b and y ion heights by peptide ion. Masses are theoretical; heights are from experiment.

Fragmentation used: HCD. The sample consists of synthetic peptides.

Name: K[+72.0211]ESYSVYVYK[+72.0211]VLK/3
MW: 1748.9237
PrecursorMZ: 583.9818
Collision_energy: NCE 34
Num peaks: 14
147.113 22 y(1)
260.197 17 y(2)
330.166 27 b(2)
359.265 23 y(3)
361.726 8 y(5)(2+)
411.260 4 y(6)(2+)
417.198 22 b(3)
559.381 31 y(4)
580.261 7 b(4)
667.293 11 b(5)
722.445 100 y(5)
766.362 9 b(6)
821.513 55 y(6)
984.576 35 y(7)

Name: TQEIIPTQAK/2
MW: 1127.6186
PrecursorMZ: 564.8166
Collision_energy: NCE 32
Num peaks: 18
147.113 20 y(1)
218.150 8 y(2)
230.114 68 b(2)
272.658 1 y(5)(2+)
346.208 5 y(3)
359.156 40 b(3)
447.256 6 y(4)
450.263 7 y(8)(2+)
472.240 14 b(4)
514.293 1 y(9)(2+)
544.309 100 y(5)
585.324 1 b(5)
657.393 29 y(6)
682.377 1 b(6)
770.477 17 y(7)
899.520 29 y(8)
911.483 1 b(8)
1027.578 1 y(9)

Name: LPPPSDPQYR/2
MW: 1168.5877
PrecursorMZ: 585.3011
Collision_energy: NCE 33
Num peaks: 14
175.119 25 y(1)
211.144 43 b(2)
308.197 2 b(3)
431.706 13 y(7)(2+)
466.241 1 y(3)
480.233 62 y(8)(2+)
528.759 34 y(9)(2+)
563.294 65 y(4)
607.309 2 b(6)
678.321 2 y(5)
765.353 6 y(6)
862.405 34 y(7)
959.458 100 y(8)
1056.511 2 y(9)

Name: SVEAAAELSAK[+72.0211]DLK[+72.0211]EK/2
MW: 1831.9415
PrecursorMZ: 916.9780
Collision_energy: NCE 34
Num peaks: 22
147.113 7 y(1)
187.108 39 b(2)
276.155 11 y(2)
316.150 47 b(3)
387.187 39 b(4)
458.225 17 b(5)
476.271 48 y(3)
529.262 11 b(6)
589.356 30 y(4)
658.304 11 b(7)
704.383 35 y(5)
771.388 4 b(8)
904.499 31 y(6)
975.536 37 y(7)
1062.568 100 y(8)
1175.652 63 y(9)
1304.694 41 y(10)
1357.685 4 b(13)
1375.731 47 y(11)
1446.769 15 y(12)
1517.806 9 y(13)
1646.848 4 y(14)

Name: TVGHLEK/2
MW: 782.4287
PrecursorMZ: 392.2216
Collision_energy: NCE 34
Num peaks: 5
147.113 40 y(1)
201.123 21 b(2)
258.145 100 b(3)
276.155 71 y(2)
389.239 49 y(3)

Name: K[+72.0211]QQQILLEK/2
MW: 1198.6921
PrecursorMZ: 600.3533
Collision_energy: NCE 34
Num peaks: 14
147.113 70 y(1)
276.155 68 y(2)
329.182 97 b(2)
349.695 4 b(5)(2+)
389.239 68 y(3)
457.241 24 b(3)
502.324 65 y(4)
585.299 33 b(4)
615.408 39 y(5)
698.383 29 b(5)
743.466 30 y(6)
811.467 15 b(6)
871.525 100 y(7)
999.583 37 y(8)

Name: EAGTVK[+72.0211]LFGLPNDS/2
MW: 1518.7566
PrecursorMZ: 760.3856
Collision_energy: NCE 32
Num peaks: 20
106.050 2 y(1)
221.077 4 y(2)
258.108 2 b(3)
335.120 5 y(3)
359.156 2 b(4)
432.173 100 y(4)
458.225 5 b(5)
459.750 1 b(8)(2+)
545.257 4 y(5)
593.329 2 b(11)(2+)
602.278 6 y(6)
650.351 4 b(12)(2+)
658.341 11 b(6)
749.346 4 y(7)
771.425 4 b(7)
862.430 5 y(8)
918.493 2 b(8)
975.515 6 b(9)
1088.599 6 b(10)
1319.684 1 y(12)

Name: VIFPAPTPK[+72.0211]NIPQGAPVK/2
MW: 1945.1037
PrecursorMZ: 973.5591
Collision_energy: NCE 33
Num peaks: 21
147.113 15 y(1)
213.160 52 b(2)
343.234 34 y(3)
360.228 7 b(3)
414.271 4 y(4)
457.281 5 b(4)
471.293 5 y(5)
610.854 100 y(11)(2+)
661.377 8 y(12)(2+)
696.404 79 y(7)
709.904 38 y(13)(2+)
745.422 8 y(14)(2+)
793.949 22 y(15)(2+)
809.488 8 y(8)
867.483 22 y(16)(2+)
923.531 17 y(9)
1220.700 76 y(11)
1321.747 12 y(12)
1418.800 62 y(13)
1489.837 13 y(14)
1586.890 27 y(15)

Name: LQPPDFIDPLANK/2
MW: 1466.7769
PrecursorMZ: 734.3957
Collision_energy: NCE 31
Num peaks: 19
147.113 31 y(1)
242.150 34 b(2)
261.156 39 y(2)
329.182 2 y(6)(2+)
332.193 9 y(3)
339.203 2 b(3)
459.258 1 y(8)(2+)
542.330 46 y(5)
565.298 10 y(10)(2+)
613.824 100 y(11)(2+)
657.357 10 y(6)
698.351 2 b(6)
770.441 3 y(7)
917.509 4 y(8)
926.462 1 b(8)
1023.515 1 b(9)
1032.536 6 y(9)
1129.589 13 y(10)
1226.642 21 y(11)